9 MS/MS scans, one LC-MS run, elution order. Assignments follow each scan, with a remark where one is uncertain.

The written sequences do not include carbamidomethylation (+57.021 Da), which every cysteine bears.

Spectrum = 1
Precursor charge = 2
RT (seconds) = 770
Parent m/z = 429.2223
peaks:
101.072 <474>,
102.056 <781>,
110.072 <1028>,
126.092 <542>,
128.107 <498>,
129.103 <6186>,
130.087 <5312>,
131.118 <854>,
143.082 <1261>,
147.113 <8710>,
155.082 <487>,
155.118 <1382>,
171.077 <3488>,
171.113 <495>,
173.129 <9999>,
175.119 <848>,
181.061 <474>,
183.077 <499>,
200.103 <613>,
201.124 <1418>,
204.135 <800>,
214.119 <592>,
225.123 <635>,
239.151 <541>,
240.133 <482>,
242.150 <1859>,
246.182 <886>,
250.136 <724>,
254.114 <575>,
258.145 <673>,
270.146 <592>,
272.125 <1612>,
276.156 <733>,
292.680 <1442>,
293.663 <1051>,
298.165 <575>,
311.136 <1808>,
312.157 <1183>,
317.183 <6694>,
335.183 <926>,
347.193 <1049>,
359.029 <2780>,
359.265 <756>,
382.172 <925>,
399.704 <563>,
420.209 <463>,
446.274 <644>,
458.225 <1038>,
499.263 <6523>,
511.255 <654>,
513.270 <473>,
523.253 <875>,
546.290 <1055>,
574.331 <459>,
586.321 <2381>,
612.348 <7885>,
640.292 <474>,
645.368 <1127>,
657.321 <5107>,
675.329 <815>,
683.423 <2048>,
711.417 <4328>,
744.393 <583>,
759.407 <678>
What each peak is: 101.072 immonium Q, 102.056 immonium E, 129.103 y1-H2O, 130.087 y1-NH3, 147.113 y1, 173.129 a2, 201.124 b2, 258.145 y2-H2O, 276.156 y2, 311.136 internal-E[Dehydrated]AQ, 312.157 b3, 347.193 y3, 382.172 internal-E[Dehydrated]AQA, 458.225 y4-NH3, 511.255 b5, 546.290 y5, 640.292 y6-NH3, 657.321 y6
Call: SLE[Dehydrated]AQAEK
Estimated confidence: 0.90

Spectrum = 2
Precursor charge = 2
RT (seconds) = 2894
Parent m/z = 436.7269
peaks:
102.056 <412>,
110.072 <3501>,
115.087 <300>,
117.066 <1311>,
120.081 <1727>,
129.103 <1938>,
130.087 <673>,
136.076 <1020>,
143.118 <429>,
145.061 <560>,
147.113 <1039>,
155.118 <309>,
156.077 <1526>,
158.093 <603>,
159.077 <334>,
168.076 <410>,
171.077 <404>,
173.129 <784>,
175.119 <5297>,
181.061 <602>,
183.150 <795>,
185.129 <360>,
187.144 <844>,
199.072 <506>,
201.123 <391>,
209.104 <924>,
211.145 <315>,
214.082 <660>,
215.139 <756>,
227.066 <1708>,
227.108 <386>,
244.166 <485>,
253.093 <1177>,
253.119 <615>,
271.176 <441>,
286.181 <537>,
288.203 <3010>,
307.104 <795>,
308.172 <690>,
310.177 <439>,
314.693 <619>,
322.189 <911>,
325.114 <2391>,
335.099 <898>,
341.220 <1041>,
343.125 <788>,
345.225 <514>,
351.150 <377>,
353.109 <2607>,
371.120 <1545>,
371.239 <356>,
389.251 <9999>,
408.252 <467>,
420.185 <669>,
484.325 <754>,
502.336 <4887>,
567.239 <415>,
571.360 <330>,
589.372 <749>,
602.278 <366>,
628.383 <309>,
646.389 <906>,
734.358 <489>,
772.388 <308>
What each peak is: 102.056 a1, 117.066 internal-GS-CO, 145.061 internal-GS, 158.093 y1-NH3, 173.129 internal-SL-CO, 175.119 y1, 187.144 internal-LT-CO, 199.072 a2, 201.123 internal-SL, 215.139 internal-LT, 227.066 b2, 271.176 y2-NH3, 286.181 y5-H2O(2+), 288.203 y2, 314.693 y6-H2O(2+), 343.125 a4, 353.109 b4-H2O, 371.120 b4, 371.239 y3-H2O, 389.251 y3, 484.325 y4-H2O, 502.336 y4, 567.239 b6-H2O, 571.360 y5-H2O, 589.372 y5, 628.383 y6-H2O, 646.389 y6
Call: ED[Dehydrated]GSLTIR
Estimated confidence: 0.60
Could also be: E[Dehydrated]DGSLTIR 0.25
The doubt is over which residue is modified.

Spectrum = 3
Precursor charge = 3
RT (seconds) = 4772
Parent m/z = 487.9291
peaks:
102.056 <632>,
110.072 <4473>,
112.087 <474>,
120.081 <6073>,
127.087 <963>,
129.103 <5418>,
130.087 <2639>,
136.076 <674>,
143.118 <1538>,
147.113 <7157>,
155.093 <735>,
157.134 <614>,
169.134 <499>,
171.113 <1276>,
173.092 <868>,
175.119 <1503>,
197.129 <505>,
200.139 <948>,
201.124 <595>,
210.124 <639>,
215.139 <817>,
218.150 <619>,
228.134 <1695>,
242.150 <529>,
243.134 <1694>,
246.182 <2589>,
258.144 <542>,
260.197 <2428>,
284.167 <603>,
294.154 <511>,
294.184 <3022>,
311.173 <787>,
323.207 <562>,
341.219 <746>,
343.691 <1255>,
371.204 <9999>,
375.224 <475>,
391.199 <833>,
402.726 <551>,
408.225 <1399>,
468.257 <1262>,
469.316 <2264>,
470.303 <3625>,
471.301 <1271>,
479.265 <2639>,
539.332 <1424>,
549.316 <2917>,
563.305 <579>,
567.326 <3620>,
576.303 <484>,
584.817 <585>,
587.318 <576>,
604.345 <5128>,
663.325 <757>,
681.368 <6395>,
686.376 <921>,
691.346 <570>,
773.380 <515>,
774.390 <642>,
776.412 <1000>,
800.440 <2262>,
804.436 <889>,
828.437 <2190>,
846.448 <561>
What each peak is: 110.072 immonium H, 112.087 immonium R-NH3, 120.081 immonium F, 175.119 y1, 294.154 b2, 343.691 y6(2+), 549.316 y5, 576.303 y11-NH3(2+), 584.817 y11(2+), 663.325 b6, 686.376 y6, 776.412 b7
Call: [Formyl]-HKTGPNLHGLFGR
Estimated confidence: 0.30
Could also be: HK[Formyl]TGPNLHGLFGR 0.05
The doubt is over which residue is modified.

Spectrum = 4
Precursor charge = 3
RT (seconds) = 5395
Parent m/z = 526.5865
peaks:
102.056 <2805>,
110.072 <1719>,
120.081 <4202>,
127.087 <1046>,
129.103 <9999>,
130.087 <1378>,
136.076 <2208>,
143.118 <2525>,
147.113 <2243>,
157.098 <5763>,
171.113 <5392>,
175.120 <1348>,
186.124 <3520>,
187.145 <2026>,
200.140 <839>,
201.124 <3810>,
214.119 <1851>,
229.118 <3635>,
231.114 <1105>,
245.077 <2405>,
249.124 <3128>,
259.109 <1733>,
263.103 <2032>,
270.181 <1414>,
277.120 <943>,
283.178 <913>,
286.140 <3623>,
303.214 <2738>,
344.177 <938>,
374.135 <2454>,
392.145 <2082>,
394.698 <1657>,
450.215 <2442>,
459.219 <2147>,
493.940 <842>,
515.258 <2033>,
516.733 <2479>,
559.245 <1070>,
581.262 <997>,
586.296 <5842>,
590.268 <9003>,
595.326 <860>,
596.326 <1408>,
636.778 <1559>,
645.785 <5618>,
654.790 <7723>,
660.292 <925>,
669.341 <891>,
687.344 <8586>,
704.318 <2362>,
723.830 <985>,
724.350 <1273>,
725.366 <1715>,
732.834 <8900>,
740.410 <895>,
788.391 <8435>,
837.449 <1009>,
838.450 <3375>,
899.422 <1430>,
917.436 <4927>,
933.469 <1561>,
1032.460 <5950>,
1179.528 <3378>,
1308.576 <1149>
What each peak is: 102.056 immonium E, 120.081 immonium F, 129.103 y1-H2O, 130.087 y1-NH3, 143.118 a2, 147.113 y1, 157.098 internal-GV, 171.113 b2, 201.124 internal-VE-CO, 229.118 internal-VE, 245.077 internal-DE, 249.124 internal-EF-CO, 259.109 internal-EF-H2O, 263.103 internal-FD, 270.181 b3, 277.120 internal-EF, 286.140 internal-GVE, 303.214 y2, 344.177 y6(2+), 374.135 internal-EFD-H2O, 392.145 internal-EFD, 394.698 y7(2+), 450.215 y8-H2O(2+), 459.219 y8(2+), 515.258 y4, 516.733 y9(2+), 581.262 y10-H2O(2+), 586.296 y5, 590.268 y10(2+), 645.785 y11-H2O(2+), 654.790 y11(2+), 687.344 y6, 704.318 y12(2+), 723.830 y13-H2O(2+), 732.834 y13(2+), 788.391 y7, 899.422 y8-H2O, 917.436 y8, 1032.460 y9, 1179.528 y10, 1308.576 y11
Call: LGVEFDETTAD[Dehydrated]DRK
Estimated confidence: 0.45
Could also be: LGVEFDETTADD[Dehydrated]RK 0.45
The doubt is over which residue is modified.

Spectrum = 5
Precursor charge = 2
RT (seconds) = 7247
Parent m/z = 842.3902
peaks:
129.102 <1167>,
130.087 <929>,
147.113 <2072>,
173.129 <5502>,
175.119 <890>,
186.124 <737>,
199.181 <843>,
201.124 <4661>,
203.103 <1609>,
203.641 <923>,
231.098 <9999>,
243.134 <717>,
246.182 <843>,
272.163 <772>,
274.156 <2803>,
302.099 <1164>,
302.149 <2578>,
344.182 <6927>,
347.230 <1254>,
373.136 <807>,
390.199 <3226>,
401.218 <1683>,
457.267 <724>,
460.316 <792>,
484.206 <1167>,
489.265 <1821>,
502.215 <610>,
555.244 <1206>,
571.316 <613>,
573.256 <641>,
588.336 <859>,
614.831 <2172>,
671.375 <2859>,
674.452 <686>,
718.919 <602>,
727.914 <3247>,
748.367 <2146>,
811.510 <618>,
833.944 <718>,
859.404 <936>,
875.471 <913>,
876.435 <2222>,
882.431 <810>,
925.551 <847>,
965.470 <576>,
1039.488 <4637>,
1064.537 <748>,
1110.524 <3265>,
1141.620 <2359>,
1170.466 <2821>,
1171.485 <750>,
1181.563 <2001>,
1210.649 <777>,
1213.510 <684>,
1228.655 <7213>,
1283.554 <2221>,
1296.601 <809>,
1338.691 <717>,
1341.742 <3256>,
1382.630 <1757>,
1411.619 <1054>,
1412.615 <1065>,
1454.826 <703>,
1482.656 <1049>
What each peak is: 175.119 y1, 274.156 a2, 302.149 b2, 401.218 b3, 571.316 b5, 1170.466 y11, 1283.554 y12, 1382.630 y13
Call: W[Oxidation]VVIGDENYGEGSSR
Estimated confidence: 0.40

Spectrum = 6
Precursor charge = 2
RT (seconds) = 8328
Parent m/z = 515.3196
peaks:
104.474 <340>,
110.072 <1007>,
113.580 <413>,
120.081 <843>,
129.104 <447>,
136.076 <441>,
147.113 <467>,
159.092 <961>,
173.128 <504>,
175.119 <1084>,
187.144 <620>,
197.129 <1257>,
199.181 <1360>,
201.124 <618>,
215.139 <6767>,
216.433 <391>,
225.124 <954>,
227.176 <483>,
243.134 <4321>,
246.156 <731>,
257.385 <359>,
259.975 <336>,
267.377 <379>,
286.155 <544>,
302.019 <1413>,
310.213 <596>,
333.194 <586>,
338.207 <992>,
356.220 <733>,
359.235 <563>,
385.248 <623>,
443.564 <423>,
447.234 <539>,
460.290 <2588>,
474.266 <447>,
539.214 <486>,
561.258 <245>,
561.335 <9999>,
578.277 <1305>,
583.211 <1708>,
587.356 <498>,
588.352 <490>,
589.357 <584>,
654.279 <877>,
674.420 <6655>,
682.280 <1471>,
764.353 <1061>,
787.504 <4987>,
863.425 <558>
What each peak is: 175.119 y1, 199.181 internal-LL-CO, 215.139 a2, 225.124 b2-H2O, 227.176 internal-LL, 243.134 b2, 246.156 y2, 338.207 b3-H2O, 356.220 b3, 385.248 y7-H2O(2+), 460.290 y4, 561.335 y5, 674.420 y6, 787.504 y7
Call: ELLLTTIAR
Estimated confidence: 0.99

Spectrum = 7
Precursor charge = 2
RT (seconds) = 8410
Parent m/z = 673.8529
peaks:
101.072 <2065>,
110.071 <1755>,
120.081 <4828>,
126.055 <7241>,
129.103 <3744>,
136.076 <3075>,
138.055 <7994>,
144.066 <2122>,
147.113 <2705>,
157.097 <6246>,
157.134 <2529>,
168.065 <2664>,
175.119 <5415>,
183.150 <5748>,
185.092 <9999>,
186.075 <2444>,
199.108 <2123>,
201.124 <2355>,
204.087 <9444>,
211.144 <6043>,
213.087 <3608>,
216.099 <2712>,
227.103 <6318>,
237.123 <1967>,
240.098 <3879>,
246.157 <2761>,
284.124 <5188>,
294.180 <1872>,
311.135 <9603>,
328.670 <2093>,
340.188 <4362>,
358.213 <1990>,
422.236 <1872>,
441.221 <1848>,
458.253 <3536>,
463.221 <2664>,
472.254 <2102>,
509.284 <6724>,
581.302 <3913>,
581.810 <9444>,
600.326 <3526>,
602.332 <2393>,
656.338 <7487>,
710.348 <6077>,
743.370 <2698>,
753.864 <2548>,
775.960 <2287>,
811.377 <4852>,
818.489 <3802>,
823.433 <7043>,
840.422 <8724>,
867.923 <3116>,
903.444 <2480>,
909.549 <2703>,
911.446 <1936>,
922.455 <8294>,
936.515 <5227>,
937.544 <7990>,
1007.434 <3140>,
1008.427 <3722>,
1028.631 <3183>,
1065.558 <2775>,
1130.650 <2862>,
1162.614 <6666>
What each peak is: 120.081 immonium F, 157.097 a2, 175.119 y1, 185.092 b2, 246.157 y2, 340.188 internal-PEL, 581.302 y5, 581.810 y10(2+), 710.348 y6, 823.433 y7, 936.515 y8, 1065.558 y9, 1162.614 y10
Call: PSPELLEFTSAR
Estimated confidence: 0.99

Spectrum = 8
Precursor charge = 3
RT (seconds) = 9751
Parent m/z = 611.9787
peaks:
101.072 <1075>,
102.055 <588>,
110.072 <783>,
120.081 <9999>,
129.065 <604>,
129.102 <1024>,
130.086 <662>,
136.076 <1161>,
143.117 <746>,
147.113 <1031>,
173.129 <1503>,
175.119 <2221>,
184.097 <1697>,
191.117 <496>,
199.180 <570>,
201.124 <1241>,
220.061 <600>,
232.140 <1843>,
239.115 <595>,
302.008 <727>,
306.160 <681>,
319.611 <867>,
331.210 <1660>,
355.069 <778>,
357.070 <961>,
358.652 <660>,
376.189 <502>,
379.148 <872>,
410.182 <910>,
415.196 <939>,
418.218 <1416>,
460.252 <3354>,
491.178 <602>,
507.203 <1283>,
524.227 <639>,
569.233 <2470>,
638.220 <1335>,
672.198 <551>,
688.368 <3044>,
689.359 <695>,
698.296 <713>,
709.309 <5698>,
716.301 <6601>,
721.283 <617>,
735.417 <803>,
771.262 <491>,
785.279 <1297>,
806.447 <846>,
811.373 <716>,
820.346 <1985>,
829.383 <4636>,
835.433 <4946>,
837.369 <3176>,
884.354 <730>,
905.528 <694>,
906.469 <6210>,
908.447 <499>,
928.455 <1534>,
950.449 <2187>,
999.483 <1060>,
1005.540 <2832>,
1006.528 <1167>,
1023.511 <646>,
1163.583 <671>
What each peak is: 101.072 immonium Q, 102.055 immonium E, 110.072 immonium H, 120.081 immonium F, 175.119 y1, 232.140 y2, 239.115 b2, 331.210 y3, 358.652 b6(2+), 376.189 internal-FK[Succinyl], 415.196 b7(2+), 418.218 y6(2+), 460.252 y4, 569.233 b5, 688.368 y5, 698.296 b6-H2O, 716.301 b6, 811.373 b7-H2O, 829.383 b7, 835.433 y6, 906.469 y7, 928.455 b8, 999.483 b9, 1005.540 y8
Call: THSDQFLVAFK[Succinyl]EVGR
Estimated confidence: 0.90

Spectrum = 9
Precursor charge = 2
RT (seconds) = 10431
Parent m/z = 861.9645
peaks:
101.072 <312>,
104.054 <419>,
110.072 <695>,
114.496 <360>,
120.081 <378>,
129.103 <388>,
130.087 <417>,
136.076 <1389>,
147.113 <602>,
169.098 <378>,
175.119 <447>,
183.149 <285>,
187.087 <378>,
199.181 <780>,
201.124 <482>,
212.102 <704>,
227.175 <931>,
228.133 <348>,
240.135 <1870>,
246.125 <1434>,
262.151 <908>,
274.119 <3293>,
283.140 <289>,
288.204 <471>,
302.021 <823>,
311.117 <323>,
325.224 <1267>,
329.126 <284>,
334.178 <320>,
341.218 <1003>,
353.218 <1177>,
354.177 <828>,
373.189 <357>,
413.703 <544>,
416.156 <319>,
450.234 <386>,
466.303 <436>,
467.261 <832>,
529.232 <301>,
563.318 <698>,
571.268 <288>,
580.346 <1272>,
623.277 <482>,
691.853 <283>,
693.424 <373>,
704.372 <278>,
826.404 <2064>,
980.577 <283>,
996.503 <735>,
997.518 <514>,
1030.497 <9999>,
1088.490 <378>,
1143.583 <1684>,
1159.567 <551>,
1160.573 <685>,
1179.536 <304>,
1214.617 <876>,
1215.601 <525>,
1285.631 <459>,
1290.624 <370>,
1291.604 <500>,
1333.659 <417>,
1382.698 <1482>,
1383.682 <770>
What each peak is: 101.072 immonium Q, 120.081 immonium F, 169.098 internal-PA, 175.119 y1, 199.181 a2, 212.102 internal-NP, 227.175 b2, 228.133 internal-LN, 240.135 internal-PAA, 262.151 y2, 283.140 internal-NPA, 341.218 b3, 353.218 internal-PAAI, 354.177 internal-NPAA, 563.318 b6-NH3, 580.346 b6, 691.853 y13(2+), 693.424 b7, 1030.497 y9, 1143.583 y10, 1214.617 y11, 1382.698 y13
Call: ILNPAAIPEGQFID[Dehydrated]SR
Estimated confidence: 0.60
Could also be: ILNPAAIPE[Dehydrated]GQFIDSR 0.25
The doubt is over which residue is modified.

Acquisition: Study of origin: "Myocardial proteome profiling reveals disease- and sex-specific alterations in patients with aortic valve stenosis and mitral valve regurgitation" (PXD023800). In terms of species, the sample is from Homo sapiens. Sample details: run type: pooled QC; method: Q Exactive HF-X, label-free data-dependent acquisition, unfractionated. Enzymatic digestion was performed using trypsin. Precursor fragmentation: HCD.